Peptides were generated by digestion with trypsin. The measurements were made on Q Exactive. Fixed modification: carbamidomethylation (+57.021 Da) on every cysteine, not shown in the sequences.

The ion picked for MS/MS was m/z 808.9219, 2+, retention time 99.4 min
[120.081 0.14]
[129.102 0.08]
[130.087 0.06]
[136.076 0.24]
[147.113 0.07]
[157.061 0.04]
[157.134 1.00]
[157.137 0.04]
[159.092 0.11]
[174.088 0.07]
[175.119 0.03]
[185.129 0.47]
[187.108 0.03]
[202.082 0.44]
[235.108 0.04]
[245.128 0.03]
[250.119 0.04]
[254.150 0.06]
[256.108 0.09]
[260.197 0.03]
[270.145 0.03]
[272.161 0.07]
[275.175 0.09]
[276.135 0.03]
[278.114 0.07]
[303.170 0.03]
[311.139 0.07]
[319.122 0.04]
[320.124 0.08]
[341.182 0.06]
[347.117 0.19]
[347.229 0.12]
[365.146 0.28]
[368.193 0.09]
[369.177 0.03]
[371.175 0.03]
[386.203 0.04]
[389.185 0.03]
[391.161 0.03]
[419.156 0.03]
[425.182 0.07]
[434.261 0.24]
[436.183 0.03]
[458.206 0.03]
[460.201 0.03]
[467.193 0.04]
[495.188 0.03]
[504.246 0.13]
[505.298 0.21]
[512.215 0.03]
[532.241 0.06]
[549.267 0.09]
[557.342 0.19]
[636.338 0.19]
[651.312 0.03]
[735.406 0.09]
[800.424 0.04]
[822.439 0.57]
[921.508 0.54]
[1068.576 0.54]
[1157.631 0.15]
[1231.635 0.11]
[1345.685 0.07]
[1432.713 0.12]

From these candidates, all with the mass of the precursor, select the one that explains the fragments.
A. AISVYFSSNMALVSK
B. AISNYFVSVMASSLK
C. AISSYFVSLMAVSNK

Best fit: B
Matched b and y ions: 5 for A, 17 for B and 5 for C.

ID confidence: 99%
Peak identities: 147.113 (y(1)); 260.197 (y(2)); 347.229 (y(3)); 434.261 (y(4)); 505.298 (y(5)); 636.338 (y(6)); 735.406 (y(7)); 822.439 (y(8)); 921.508 (y(9)); 1068.576 (y(10)); 1231.635 (y(11)); 1345.685 (y(12)); 1432.713 (y(13)); 185.129 (b(2)); 272.161 (b(3)); 386.203 (b(4)); 549.267 (b(5)); 129.102 (y(1)-H2O); 130.087 (y(1)-NH3); 254.150 (b(3)-H2O); 368.193 (b(4)-H2O); 369.177 (b(4)-NH3); 532.241 (b(5)-NH3); 157.134 (a(2)); 174.088 (SN-CO internal); 187.108 (VS internal); 202.082 (SN internal); 250.119 (NY-CO internal); 278.114 (NY internal); 311.139 (YF internal); 365.146 (SNY internal); 389.185 (SVMA internal); 425.182 (NYF internal); 512.215 (SNYF internal); 120.081 (F immonium); 136.076 (Y immonium)